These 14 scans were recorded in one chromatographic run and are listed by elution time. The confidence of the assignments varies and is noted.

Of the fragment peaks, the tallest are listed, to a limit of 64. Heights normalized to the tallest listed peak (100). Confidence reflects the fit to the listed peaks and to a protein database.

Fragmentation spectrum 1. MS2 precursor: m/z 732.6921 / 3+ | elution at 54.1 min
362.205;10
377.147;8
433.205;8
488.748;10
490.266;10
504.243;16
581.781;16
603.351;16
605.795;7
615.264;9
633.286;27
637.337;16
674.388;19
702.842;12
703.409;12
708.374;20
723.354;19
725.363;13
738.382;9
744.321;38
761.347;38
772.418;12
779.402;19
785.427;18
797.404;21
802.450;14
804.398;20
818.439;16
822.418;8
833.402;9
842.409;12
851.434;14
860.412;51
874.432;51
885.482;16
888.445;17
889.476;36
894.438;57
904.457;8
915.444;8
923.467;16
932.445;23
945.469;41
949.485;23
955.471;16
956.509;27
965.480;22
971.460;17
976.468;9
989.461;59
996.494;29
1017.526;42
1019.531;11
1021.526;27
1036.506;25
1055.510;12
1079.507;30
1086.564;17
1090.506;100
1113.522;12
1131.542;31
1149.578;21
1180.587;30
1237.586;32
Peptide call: GQTPPKENAAADAAIQEADGNK (confidence 0.90)
Precursor mass error: +4.1 ppm
Peaks accounted for: 433.21: y4, 488.75: b10-H2O++, 504.24: y5, 581.78: b12-H2O++, 633.29: y6, 637.34: int(PPKENA), 738.38: b7, 744.32: y7-NH3, 761.35: y7, 874.43: y8, 923.47: b9, 945.47: y9, 955.47: y19++, 1113.52: y11-H2O, 1131.54: y11
Probable second peptide in the scan: ALEEAM(+15.99)QALQSQK (2+), giving 362.21: y3, 490.27: y4, 603.35: y5, 674.39: y6, 802.45: y7, 949.49: y8

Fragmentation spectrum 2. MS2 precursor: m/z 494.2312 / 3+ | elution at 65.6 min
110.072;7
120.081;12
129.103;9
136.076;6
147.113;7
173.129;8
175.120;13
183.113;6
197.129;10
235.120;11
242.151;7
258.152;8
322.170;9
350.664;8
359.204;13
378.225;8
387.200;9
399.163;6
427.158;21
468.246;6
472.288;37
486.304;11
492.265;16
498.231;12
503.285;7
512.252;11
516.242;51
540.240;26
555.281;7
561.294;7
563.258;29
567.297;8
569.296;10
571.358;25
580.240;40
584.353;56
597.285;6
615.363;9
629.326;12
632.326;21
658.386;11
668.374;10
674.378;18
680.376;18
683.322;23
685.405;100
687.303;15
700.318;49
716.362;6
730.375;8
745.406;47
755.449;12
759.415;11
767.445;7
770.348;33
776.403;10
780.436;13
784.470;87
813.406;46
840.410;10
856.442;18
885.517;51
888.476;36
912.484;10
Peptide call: SSDHIFTIEEM(+15.99)R (confidence 0.90)
Precursor mass error: +3.6 ppm
Peaks accounted for: 110.07: H immonium, 120.08: F immonium, 175.12: y1, 387.20: y3-CH4SO, 399.16: a4, 427.16: b4, 516.24: y4-CH4SO, 540.24: b5, 580.24: y4, 629.33: y5-CH4SO, 687.30: b6, 730.38: y6-CH4SO, 770.35: b7-H2O
Probable second peptide in the scan: VTVNVLSPR (2+), giving 359.20: y3, 472.29: y4, 571.36: y5, 685.41: y6, 784.47: y7, 885.52: y8

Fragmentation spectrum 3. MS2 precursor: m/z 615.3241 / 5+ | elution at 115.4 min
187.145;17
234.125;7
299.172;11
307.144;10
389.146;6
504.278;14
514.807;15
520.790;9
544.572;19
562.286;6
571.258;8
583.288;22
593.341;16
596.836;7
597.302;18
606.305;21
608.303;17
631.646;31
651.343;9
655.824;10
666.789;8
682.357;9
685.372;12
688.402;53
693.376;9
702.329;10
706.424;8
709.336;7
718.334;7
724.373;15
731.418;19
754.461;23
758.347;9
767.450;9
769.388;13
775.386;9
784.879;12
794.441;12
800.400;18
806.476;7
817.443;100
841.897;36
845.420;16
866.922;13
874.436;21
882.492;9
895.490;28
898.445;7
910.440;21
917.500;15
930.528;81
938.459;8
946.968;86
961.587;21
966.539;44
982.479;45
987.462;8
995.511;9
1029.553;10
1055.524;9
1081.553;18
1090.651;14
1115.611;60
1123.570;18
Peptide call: TIQKPSINVQAPIDEKDNVHYVYIC(+57.02)K (confidence 0.90)
Precursor mass error: +3.0 ppm
Peaks accounted for: 187.15: a2, 299.17: int(VQA), 307.14: y2, 583.29: y4, 631.65: y15+++, 655.82: y10++, 682.36: y5, 775.39: y12-H2O++, 841.90: y13++, 845.42: y6, 882.49: b8, 898.45: y14++, 938.46: y15-NH3++, 946.97: y15++, 982.48: y7, 1081.55: y8

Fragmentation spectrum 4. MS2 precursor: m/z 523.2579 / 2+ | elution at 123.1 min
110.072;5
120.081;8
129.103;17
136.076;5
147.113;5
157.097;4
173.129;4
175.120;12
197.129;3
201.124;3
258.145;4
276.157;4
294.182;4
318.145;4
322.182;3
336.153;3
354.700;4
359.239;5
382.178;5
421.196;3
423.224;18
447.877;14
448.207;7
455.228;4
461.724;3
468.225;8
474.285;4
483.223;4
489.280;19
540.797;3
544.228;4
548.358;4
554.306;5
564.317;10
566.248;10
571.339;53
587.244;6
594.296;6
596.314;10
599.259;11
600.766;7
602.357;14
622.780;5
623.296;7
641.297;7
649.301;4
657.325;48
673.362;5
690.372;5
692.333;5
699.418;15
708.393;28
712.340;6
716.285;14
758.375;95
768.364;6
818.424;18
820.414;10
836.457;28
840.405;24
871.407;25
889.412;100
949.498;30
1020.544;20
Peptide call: GVMTSFFEK (confidence 0.99)
Precursor mass error: +6.0 ppm
Peaks accounted for: 120.08: F immonium, 129.10: a2, 147.11: y1, 157.10: b2, 258.15: y2-H2O, 276.16: y2, 382.18: int(SFF), 423.22: y3, 483.22: int(TSFF), 657.33: y5, 758.38: y6, 871.41: y7-H2O, 889.41: y7

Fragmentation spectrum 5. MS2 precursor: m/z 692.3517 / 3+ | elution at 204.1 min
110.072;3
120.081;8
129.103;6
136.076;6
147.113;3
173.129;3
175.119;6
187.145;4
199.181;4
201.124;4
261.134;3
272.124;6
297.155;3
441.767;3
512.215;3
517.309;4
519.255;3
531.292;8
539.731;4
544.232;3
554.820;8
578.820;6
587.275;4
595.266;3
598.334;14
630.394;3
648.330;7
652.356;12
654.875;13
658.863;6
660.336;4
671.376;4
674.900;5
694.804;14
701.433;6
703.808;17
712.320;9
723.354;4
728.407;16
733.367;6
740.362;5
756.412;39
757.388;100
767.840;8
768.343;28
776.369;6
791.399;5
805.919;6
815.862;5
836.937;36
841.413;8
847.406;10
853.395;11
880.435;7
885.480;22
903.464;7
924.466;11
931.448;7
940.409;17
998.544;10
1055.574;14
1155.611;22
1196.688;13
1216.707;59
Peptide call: VDGMC(+57.02)GFLSPEFPPRPLR (confidence 0.90)
Precursor mass error: +9.8 ppm
Peaks accounted for: 120.08: F immonium, 175.12: y1, 272.12: b3, 441.77: y7++, 554.82: y9++, 598.33: y10++, 654.88: y11++, 728.41: y12++, 836.94: y14++
Probable second peptide in the scan: EGSTHNWQHITDQIGM(+15.99)FC(+57.02)FTGLKPEQVER (5+), giving 531.29: y4, 660.34: y5, 757.39: y6, 885.48: y7

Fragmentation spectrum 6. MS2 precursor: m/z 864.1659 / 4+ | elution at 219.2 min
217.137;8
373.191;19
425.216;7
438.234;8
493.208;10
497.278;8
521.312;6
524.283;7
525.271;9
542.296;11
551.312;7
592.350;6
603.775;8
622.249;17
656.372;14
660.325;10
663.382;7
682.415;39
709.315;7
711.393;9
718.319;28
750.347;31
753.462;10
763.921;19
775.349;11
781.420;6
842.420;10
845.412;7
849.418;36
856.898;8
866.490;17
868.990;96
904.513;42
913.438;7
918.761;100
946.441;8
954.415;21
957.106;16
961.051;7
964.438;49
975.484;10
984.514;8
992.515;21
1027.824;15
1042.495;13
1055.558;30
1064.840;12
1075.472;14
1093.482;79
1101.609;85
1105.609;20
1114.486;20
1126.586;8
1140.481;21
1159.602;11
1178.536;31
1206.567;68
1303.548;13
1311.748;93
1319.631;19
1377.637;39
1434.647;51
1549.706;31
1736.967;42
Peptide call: IMQIVDPSTLKEQEEYDDLLEDVKEGC(+57.02)EK (confidence 0.99)
Precursor mass error: +3.8 ppm
Peaks accounted for: 217.14: a2, 373.19: b3, 425.22: y7++, 493.21: y4, 622.25: y5, 660.33: y11++, 750.35: y6, 775.35: y13++, 849.42: y7, 856.90: y14++, 918.76: y23+++, 946.44: y8-H2O, 957.11: y24+++, 964.44: y8, 1027.82: y26+++, 1075.47: y9-H2O, 1093.48: y9, 1114.49: y18++, 1178.54: y19++, 1206.57: y10, 1319.63: y11, 1377.64: y23++, 1549.71: y13
Probable second peptide in the scan: GVSQGLPGGLPVAATNNLAPLSQPLPHNAPPVEIK (4+), giving 542.30: b6, 682.42: y6, 1101.61: y10, 1311.75: y12, 1736.97: y16

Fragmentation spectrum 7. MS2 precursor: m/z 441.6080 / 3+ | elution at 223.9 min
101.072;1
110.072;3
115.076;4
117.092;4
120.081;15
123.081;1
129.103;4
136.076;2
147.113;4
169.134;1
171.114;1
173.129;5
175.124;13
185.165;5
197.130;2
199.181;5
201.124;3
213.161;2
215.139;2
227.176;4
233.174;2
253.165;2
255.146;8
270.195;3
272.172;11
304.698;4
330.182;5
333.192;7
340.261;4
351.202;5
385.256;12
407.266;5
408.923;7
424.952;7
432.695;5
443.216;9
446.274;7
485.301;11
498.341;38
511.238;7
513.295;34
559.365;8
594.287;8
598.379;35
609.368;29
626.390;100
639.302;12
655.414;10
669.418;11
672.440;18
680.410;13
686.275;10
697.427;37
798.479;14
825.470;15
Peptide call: LRGWLAQLLPR (confidence 0.99)
Precursor mass error: +2.9 ppm
Peaks accounted for: 101.07: Q immonium, 199.18: int(LL-CO), 227.18: int(LL), 253.17: b2-NH3, 255.15: y2-NH3, 270.20: b2, 272.17: y2, 385.26: y3, 485.30: a4, 498.34: y4, 513.30: b4, 609.37: y5-NH3, 626.39: y5, 669.42: a6, 680.41: y6-NH3, 697.43: b6, 825.47: b7

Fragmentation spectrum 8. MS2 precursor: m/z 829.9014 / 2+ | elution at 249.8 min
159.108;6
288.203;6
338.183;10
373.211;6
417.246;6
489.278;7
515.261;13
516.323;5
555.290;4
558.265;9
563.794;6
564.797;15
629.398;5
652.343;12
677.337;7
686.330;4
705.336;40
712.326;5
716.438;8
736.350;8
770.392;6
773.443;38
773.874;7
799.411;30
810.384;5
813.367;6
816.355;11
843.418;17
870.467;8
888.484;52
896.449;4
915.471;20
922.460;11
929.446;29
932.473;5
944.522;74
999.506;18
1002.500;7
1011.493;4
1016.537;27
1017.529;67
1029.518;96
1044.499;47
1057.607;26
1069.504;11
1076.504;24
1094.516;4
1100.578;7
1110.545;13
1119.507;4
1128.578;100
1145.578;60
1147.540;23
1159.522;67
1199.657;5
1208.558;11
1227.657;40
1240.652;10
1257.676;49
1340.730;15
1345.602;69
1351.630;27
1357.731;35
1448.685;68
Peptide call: LSIWDNMFYSVQR (confidence 0.90)
Precursor mass error: -2.4 ppm
Peaks accounted for: 489.28: y4, 652.34: y5, 712.33: b6-NH3, 799.41: y6, 1044.50: y8, 1159.52: y9, 1345.60: y10
Probable second peptide in the scan: SVYAHFPINVVIQENGSLVEIR (3+), giving 288.20: y2, 417.25: y3, 558.27: b5, 629.40: y5, 705.34: b6, 915.47: b8, 1016.54: y9, 1029.52: b9, 1128.58: b10, 1227.66: b11, 1257.68: y11, 1340.73: b12

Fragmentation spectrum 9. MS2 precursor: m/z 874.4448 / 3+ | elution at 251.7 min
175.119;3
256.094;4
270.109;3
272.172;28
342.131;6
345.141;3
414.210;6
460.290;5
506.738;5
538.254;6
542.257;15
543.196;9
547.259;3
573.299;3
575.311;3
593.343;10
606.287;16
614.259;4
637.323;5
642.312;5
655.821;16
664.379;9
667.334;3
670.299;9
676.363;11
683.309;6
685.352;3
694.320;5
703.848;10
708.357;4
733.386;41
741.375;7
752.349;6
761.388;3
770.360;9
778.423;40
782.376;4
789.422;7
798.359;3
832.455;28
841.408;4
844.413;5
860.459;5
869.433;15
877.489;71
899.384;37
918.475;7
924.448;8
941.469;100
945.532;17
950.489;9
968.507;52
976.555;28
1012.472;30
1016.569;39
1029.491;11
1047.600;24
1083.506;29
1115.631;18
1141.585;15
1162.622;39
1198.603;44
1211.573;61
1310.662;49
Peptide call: REQPGDSELAQVLGSLPGVDVSDPR (confidence 0.99)
Precursor mass error: +1.3 ppm
Peaks accounted for: 175.12: y1, 270.11: int(PGD), 272.17: y2, 414.21: b3, 506.74: b9++, 542.26: b10++, 573.30: y5, 606.29: b11++, 655.82: b12++, 683.31: b6, 703.85: b13-NH3++, 844.41: y8, 899.38: b8, 924.45: y9-NH3, 941.47: y9, 1012.47: b9, 1083.51: b10, 1141.59: y11, 1198.60: y12, 1211.57: b11

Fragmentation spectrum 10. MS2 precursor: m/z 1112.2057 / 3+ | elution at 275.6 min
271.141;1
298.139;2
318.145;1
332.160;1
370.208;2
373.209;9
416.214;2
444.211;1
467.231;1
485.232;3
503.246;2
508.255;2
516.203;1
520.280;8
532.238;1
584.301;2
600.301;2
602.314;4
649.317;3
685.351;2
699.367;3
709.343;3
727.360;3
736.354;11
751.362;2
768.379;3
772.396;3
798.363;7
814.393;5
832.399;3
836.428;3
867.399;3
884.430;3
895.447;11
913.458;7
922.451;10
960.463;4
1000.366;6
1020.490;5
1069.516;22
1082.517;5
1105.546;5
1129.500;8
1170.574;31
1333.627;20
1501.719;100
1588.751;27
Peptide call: SVTSQVETVAAQVSEETSPAYTFSVSEFPEK (confidence 0.90)
Precursor mass error: +5.3 ppm
Peaks accounted for: 271.14: int(AAQ), 332.16: int(PAY), 370.21: int(VAAQ), 373.21: y3, 416.21: int(VTSQ), 444.21: int(SQVE), 485.23: b5-H2O, 503.25: b5, 520.28: y4, 584.30: b6-H2O, 602.31: b6, 649.32: y5, 736.35: y6, 751.36: y13++, 814.39: b8-H2O, 832.40: b8, 913.46: b9-H2O, 922.45: y8, 1069.52: y9, 1170.57: y10, 1333.63: y11, 1501.72: y13, 1588.75: y14

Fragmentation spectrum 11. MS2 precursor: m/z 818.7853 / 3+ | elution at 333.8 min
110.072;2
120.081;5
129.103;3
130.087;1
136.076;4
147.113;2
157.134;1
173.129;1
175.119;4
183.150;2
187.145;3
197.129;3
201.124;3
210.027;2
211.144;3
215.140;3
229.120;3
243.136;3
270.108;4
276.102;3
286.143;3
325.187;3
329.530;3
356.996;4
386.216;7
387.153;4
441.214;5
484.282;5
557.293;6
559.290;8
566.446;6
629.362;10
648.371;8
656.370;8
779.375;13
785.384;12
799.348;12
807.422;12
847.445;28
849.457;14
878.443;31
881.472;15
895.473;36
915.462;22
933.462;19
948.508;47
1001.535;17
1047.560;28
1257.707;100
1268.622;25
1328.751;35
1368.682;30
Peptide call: LTQEELEALVAPLVTDVATDAKK (confidence 0.90)
Precursor mass error: +3.1 ppm
Peaks accounted for: 129.10: y1-H2O, 130.09: y1-NH3, 147.11: y1, 173.13: int(VT-CO), 183.15: int(PL-CO), 187.15: a2, 197.13: b2-H2O, 201.12: int(VT), 211.14: int(PL), 215.14: b2, 243.14: int(EL), 286.14: int(DVA), 325.19: b3-H2O, 387.15: int(QEE), 629.36: y12++, 656.37: y13-NH3++, 847.45: y8, 948.51: y9, 1047.56: y10, 1257.71: y12, 1328.75: y13

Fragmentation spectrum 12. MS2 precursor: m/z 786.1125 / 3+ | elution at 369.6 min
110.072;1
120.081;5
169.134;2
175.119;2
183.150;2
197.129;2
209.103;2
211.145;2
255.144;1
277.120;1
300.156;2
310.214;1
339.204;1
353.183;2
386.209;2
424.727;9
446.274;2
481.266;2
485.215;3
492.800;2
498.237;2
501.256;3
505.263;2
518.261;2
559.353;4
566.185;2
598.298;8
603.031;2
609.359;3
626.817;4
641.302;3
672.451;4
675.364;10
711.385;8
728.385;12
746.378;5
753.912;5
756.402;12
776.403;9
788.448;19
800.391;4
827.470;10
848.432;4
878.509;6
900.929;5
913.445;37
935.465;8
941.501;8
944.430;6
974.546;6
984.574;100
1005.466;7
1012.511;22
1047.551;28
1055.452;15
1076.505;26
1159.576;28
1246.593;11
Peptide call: DALPTATFPLVFVPVLGLEQTK (confidence 0.60)
Peaks accounted for: 120.08: F immonium, 300.16: b3, 310.21: int(PLV), 505.26: y4, 518.26: int(PTATF), 609.36: int(PVLGLE), 675.36: y6, 788.45: y7, 984.57: y9

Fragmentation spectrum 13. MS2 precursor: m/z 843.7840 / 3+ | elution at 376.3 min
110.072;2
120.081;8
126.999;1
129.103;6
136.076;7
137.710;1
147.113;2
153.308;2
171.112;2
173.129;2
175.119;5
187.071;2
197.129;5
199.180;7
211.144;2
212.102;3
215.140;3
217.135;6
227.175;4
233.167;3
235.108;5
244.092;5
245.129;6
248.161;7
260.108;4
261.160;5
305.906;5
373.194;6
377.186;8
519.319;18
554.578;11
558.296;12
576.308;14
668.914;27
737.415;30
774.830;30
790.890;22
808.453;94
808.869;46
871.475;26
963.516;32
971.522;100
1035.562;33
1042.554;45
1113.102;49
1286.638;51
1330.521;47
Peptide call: LLFDSLPTPFLGEGAYAAFSALTK (confidence 0.90)
Precursor mass error: +3.9 ppm
Peaks accounted for: 120.08: F immonium, 129.10: y1-H2O, 136.08: Y immonium, 147.11: y1, 171.11: int(LG), 187.07: int(GE), 197.13: int(LT-H2O), 199.18: a2, 211.14: int(LP), 215.14: int(LT), 217.14: int(PF-CO), 227.18: b2, 233.17: int(LF-CO), 235.11: int(AY), 244.09: int(GEG), 245.13: int(PF), 248.16: y2, 261.16: int(LF), 519.32: y5, 558.30: b5-H2O, 576.31: b5, 737.42: y7, 808.45: y8, 971.52: y9, 1042.55: y10

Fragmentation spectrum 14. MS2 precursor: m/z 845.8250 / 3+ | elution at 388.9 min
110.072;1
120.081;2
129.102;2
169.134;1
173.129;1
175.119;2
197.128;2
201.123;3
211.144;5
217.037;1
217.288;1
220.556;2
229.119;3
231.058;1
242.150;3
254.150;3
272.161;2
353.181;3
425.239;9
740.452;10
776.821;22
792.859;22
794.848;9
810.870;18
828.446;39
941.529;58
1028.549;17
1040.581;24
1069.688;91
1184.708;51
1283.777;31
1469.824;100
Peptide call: LSAAQLQQLLSASALVLFQHIQR (confidence 0.90)
Precursor mass error: +7.8 ppm
Peaks accounted for: 110.07: H immonium, 120.08: F immonium, 173.13: a2, 175.12: y1, 201.12: b2, 242.15: int(QL), 254.15: b3-H2O, 272.16: b3, 828.45: y6, 941.53: y7, 1469.82: y13

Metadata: The study's record names Homo sapiens and Toxoplasma gondii RH. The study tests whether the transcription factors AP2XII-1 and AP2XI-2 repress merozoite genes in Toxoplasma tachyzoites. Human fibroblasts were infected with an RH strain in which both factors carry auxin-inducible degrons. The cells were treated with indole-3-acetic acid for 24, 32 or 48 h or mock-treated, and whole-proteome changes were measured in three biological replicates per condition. The sample: strain: RH AP2XII-1 mAID / AP2XI-2 mAID; material: infected human foreskin fibroblast cells; genotype: AP2XII-1 and AP2XI-2 conditional double knockdown (auxin-inducible degron); treatment: indole-3-acetic acid (AP2 depletion); time: 48 h; medium: DMEM with 10% fetal bovine serum. The digesting enzyme was trypsin. The instrument was Q Exactive HF.